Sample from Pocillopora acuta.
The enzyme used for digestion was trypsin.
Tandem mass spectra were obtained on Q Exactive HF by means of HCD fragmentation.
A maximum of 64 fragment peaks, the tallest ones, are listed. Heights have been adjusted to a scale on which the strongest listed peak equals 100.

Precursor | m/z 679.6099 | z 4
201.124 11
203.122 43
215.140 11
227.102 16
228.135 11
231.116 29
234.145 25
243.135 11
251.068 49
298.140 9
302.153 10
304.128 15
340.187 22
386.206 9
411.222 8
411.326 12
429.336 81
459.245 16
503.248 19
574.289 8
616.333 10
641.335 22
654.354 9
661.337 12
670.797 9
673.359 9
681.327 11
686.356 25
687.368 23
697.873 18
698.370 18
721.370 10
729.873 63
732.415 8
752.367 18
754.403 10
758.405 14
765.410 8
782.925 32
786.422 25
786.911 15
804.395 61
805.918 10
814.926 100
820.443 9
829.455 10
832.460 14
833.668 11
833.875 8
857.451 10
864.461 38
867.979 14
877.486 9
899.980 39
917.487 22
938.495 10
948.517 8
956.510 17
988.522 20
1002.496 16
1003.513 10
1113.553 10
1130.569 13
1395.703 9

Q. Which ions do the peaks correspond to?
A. 234.145 (y2 +SK), 681.327 (y6), 752.367 (y7 +A), 1002.496 (y9 +HL), 1130.569 (y10 +Q), 686.356 (y13^2+ +GAI), 729.873 (y14^2+ +S), 786.422 (y15^2+ +I), 814.926 (y16^2+ +G), 864.461 (y17^2+ +V), 899.980 (y18^2+ +A), 956.510 (y19^2+ +I), 231.116 (b2 +MV), 302.153 (b3 +A), 641.335 (b6 +PEL), 804.395 (b7 +Y), 917.487 (b8 +I), 988.522 (b9 +A), 1113.553 (y10-NH3), 654.354 (y13-CH4SO^2+), 697.873 (y14-CH4SO^2+), 721.370 (y14-NH3^2+), 782.925 (y16-CH4SO^2+), 805.918 (y16-H2O^2+), 832.460 (y17-CH4SO^2+), 867.979 (y18-CH4SO^2+), 203.122 (a2), 201.124 (internal IS), 215.140 (internal EL-CO), 227.102 (internal PE), 228.135 (internal AVG), 243.135 (internal EL), 298.140 (internal APE), 340.187 (internal PEL), 411.222 (internal APEL), 503.248 (internal PELY), 616.333 (internal PELYI), 687.368 (internal PELYIA), 698.370 (y14-CH4SO^2+ 13C)

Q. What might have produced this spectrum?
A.
  MVAPELYIAVGISGAIQHLAGM[Oxidation]KDSK (0.99)

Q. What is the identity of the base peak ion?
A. The ion at m/z 814.926 is y16^2+, corresponding to the last 16 residues (GISGAIQHLAGMKDSK), charge 2+.